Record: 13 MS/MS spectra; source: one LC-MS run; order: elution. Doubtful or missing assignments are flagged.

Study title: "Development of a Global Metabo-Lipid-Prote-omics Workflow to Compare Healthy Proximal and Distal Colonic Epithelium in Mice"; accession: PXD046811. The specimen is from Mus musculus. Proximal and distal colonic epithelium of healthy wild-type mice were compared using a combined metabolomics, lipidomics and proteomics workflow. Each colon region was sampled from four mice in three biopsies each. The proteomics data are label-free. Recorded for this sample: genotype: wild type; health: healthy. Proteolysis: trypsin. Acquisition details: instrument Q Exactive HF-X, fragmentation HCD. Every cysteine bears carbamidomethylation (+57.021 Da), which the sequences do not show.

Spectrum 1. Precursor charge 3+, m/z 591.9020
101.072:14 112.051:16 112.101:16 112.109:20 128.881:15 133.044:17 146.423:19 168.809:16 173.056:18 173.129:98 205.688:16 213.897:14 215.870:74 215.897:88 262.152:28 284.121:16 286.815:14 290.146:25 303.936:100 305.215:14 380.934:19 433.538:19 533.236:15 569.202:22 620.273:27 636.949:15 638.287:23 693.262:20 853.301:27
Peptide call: HPQTSSPGECCQDDR (prob. 0.90)
PTMs: only the fixed ones
Theoretical neutral mass: 1772.6842 Da
Matched intensity: 20%
Neutral mass: 1772.684 Da
Annotation: 101.07 (imm. Q), 133.04 (imm. C(cam)), 290.15 (y2+), 533.24 (y4+), 620.27 (b6-H2O+), 638.29 (b6+), 693.26 (y5+), 853.30 (y6+)

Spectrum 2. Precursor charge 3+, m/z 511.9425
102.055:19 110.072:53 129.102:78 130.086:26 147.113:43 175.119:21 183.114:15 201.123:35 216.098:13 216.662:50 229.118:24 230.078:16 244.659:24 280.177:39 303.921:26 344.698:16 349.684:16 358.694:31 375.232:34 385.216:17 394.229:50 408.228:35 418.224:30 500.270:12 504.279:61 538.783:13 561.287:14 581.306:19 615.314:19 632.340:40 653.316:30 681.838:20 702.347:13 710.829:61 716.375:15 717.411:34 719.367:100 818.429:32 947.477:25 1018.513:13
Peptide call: HKHIAEVSQEVTR (prob. 0.99)
PTMs: none
Theoretical neutral mass: 1532.8059 Da
Matched intensity: 51%
Neutral mass: 1532.806 Da
Annotation: 102.06 (imm. E), 110.07 (imm. H), 175.12 (y1+), 183.11 (VT-H2O internal), 201.12 (VT internal), 216.10 (SQ internal), 229.12 (EV internal), 349.68 (b6-H2O++), 358.69 (b6++), 375.23 (y3+), 385.22 (b3-H2O+), 408.23 (b7++), 504.28 (y4+), 615.31 (y5-NH3+), 632.34 (y5+), 702.35 (y6-NH3+), 716.38 (b6+), 719.37 (y6+), 818.43 (y7+), 947.48 (y8+), 1018.51 (y9+)

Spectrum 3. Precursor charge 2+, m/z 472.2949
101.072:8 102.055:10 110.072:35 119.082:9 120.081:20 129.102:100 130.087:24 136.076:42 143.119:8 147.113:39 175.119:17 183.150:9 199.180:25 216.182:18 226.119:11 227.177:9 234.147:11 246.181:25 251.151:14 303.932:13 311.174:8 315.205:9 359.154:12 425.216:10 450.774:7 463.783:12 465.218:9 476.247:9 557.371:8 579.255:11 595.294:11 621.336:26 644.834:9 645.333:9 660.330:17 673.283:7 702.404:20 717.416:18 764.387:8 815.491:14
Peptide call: KLEVVEVK (prob. 0.95)
PTMs: none
Theoretical neutral mass: 942.5750 Da
Matched intensity: 36%
Neutral mass: 942.575 Da
Annotation: 102.06 (imm. E), 129.10 (y1-H2O+), 130.09 (y1-NH3+), 147.11 (y1+), 246.18 (y2+), 463.78 (prec-NH3++), 702.40 (y6+), 815.49 (y7+)

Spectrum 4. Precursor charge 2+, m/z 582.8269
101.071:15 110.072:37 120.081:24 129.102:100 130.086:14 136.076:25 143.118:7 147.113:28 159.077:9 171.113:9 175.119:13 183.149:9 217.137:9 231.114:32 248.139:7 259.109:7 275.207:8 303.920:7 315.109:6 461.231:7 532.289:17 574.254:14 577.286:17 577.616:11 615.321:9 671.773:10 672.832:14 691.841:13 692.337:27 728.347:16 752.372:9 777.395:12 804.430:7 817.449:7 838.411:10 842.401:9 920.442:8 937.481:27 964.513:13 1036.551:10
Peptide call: KVVEQGMFVK (prob. 0.90)
PTMs: none
Theoretical neutral mass: 1163.6373 Da
Matched intensity: 41%
Neutral mass: 1163.639 Da
Annotation: 101.07 (imm. Q), 120.08 (imm. F), 129.10 (y1-H2O+), 130.09 (y1-NH3+), 147.11 (y1+), 692.34 (y6-NH3+), 838.41 (y7+), 920.44 (y8-NH3+), 937.48 (y8+), 1036.55 (y9+)

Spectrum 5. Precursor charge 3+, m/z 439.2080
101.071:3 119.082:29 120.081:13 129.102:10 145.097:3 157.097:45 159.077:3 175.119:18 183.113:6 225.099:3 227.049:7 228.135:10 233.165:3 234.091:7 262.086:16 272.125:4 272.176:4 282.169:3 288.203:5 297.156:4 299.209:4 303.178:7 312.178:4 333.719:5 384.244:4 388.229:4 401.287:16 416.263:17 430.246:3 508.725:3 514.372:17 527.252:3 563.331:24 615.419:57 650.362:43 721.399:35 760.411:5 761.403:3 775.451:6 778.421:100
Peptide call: WLPAEYEDHR (prob. 0.90)
PTMs: none
Theoretical neutral mass: 1314.5993 Da
Matched intensity: 5%
Neutral mass: 1314.602 Da
Annotation: 175.12 (y1+), 272.18 (a2+), 312.18 (y2+), 508.73 (y8++)

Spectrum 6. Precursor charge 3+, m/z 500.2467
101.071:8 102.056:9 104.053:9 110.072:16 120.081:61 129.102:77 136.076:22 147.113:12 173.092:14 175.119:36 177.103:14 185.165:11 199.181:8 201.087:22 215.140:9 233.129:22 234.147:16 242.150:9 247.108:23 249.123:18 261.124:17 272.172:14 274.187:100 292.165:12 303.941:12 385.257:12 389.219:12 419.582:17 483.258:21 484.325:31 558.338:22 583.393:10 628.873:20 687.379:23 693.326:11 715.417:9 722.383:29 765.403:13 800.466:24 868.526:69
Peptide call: IPKVEMSDMSFSK (prob. 0.90)
PTMs: none
Theoretical neutral mass: 1497.7207 Da
Matched intensity: 22%
Neutral mass: 1497.718 Da
Annotation: 102.06 (imm. E), 104.05 (imm. M), 120.08 (imm. F), 129.10 (y1-H2O+), 147.11 (y1+), 234.15 (y2+), 693.33 (y12++)

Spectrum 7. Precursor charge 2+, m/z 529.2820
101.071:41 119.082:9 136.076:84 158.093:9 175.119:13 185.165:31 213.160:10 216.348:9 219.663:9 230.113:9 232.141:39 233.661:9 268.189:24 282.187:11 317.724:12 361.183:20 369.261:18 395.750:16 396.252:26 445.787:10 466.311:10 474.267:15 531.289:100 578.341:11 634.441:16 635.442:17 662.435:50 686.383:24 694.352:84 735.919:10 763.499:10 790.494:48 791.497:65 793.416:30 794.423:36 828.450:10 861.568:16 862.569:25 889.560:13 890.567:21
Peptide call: TQLYEYLK (prob. 0.40) / HELFREAR (prob. 0.05) / something else (prob. 0.55)
Another sequence also explains some of the peaks.
Neutral mass: 1056.549 Da
Annotation, assuming the first: 101.07 (imm. Q), 136.08 (imm. Y), 230.11 (b2+), 828.45 (y6+)

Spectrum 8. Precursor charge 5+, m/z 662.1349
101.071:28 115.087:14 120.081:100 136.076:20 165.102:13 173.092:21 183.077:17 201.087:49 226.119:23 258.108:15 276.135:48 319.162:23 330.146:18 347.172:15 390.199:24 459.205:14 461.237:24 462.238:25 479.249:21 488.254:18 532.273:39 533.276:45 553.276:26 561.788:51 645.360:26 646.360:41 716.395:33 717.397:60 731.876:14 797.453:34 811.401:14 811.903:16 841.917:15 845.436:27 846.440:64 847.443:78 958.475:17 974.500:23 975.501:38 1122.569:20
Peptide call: KGHVLFRPTVSQQQSCPTCSTSLLNGEFK (prob. 0.60) / something else (prob. 0.40)
Neutral mass: 3305.638 Da
Annotation: 101.07 (imm. Q), 120.08 (imm. F), 462.24 (y4-H2O+), 847.44 (b15++)
Probably co-isolated: EAFQEALAAAGDK (2+), giving 201.09 (b2+), 319.16 (y3+), 390.20 (y4+), 461.24 (y5+), 532.27 (y6+), 645.36 (y7+), 716.40 (y8+), 845.44 (y9+)

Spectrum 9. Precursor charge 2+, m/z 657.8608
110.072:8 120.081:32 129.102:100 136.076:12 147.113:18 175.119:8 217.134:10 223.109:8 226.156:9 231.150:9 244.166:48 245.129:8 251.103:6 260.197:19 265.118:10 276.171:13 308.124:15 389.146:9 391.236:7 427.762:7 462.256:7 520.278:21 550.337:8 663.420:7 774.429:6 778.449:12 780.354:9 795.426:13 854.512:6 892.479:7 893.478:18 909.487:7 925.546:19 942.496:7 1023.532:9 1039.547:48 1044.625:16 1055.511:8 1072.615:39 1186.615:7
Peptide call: KFPFGYISDLK (prob. 0.99)
PTMs: none
Theoretical neutral mass: 1313.7020 Da
Matched intensity: 48%
Neutral mass: 1313.707 Da
Annotation: 120.08 (imm. F), 129.10 (y1-H2O+), 136.08 (imm. Y), 147.11 (y1+), 260.20 (y2+), 276.17 (b2+), 462.26 (y4+), 520.28 (y9++), 795.43 (y7+), 942.50 (y8+), 1039.55 (y9+), 1055.51 (b9+), 1186.62 (y10+)
Probably co-isolated: EYNMDLYVLR (2+), giving 175.12 (y1+), 550.34 (y4+), 663.42 (y5+), 778.45 (y6+), 909.49 (y7+), 1023.53 (y8+)

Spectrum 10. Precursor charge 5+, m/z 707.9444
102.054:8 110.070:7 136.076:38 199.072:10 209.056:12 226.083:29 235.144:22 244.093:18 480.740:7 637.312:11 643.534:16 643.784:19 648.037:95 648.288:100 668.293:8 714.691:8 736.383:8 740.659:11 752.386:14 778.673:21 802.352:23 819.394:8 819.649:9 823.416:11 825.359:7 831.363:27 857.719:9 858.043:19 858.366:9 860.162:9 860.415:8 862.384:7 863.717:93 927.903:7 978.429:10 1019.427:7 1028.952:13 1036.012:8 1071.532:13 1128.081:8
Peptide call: VYDLHGSCSYVLASVCHPKPGDEEFSIVLEK (prob. 0.60) / something else (prob. 0.40)
Neutral mass: 3534.686 Da
Annotation: 102.05 (imm. E), 110.07 (imm. H), 136.08 (imm. Y), 235.14 (a2+), 714.69 (y19+++), 752.39 (y20+++), 1019.43 (b9+), 1036.01 (y18++), 1071.53 (y19++), 1128.08 (y20++)

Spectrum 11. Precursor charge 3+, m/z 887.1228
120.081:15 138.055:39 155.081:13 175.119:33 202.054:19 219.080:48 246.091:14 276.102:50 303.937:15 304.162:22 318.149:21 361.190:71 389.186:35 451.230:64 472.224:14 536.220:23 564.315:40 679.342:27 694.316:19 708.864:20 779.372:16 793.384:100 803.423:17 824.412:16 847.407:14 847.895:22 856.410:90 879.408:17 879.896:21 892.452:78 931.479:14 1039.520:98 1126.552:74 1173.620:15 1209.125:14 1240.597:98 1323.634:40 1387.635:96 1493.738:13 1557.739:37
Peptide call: EAALLNLKDNQELFEQGLSFSHR (prob. 0.60) / something else (prob. 0.40)
Neutral mass: 2658.347 Da
Annotation: 120.08 (imm. F), 175.12 (y1+), 803.42 (y7+), 931.48 (y8+)

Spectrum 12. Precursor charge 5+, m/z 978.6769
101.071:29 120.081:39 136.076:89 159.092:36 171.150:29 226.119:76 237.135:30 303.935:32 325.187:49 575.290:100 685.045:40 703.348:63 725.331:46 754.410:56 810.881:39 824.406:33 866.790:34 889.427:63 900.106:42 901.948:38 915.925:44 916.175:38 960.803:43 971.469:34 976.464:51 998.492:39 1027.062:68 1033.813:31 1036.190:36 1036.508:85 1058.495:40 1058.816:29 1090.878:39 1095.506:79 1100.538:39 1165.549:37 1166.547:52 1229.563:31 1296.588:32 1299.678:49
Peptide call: KKNEELGQLYQDQEVPKPEYWGGYILYPQVMEFWQGQTNR (prob. 0.90)
PTMs: none
Theoretical neutral mass: 4888.3595 Da
Matched intensity: 51%
Neutral mass: 4888.348 Da
Annotation: 101.07 (imm. Q), 120.08 (imm. F), 136.08 (imm. Y), 159.09 (imm. W), 226.12 (PQ internal), 325.19 (PQV internal), 575.29 (y5+), 703.35 (y6+), 810.88 (y13++), 889.43 (y7+), 901.95 (b15++), 960.80 (b24+++), 998.49 (b25+++), 1036.19 (b26+++), 1036.51 (y8+), 1165.55 (y9+), 1166.55 (y9+ isotope), 1296.59 (y10+)

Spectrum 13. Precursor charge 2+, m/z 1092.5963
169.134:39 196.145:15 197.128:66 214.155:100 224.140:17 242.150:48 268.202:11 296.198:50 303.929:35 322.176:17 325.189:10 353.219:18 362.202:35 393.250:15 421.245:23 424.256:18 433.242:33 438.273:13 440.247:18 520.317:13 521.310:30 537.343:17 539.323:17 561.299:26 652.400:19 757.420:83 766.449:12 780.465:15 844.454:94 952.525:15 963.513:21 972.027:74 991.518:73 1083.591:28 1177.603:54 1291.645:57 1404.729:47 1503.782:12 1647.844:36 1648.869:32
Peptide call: QIPVVGSVLNWFSPVQASQK (prob. 0.99)
PTMs: none
Theoretical neutral mass: 2183.1739 Da
Matched intensity: 84%
Neutral mass: 2183.178 Da
Annotation: 169.13 (PV-CO internal), 197.13 (PV internal), 214.16 (a2+), 224.14 (b2-H2O+), 242.15 (b2+), 296.20 (PVV internal), 322.18 (b3-NH3+), 325.19 (PVQ internal), 353.22 (PVVG internal), 362.20 (y3+), 421.25 (b4-NH3+), 433.24 (y4+), 438.27 (b4+), 520.32 (b5-NH3+), 537.34 (b5+), 539.32 (PVVGSV internal), 561.30 (y5+), 757.42 (y7+), 780.47 (b8+), 844.45 (y8+), 963.51 (y18-NH3++), 972.03 (y18++), 991.52 (y9+), 1083.59 (prec-H2O++), 1177.60 (y10+), 1291.65 (y11+), 1404.73 (y12+), 1503.78 (y13+), 1647.84 (y15+)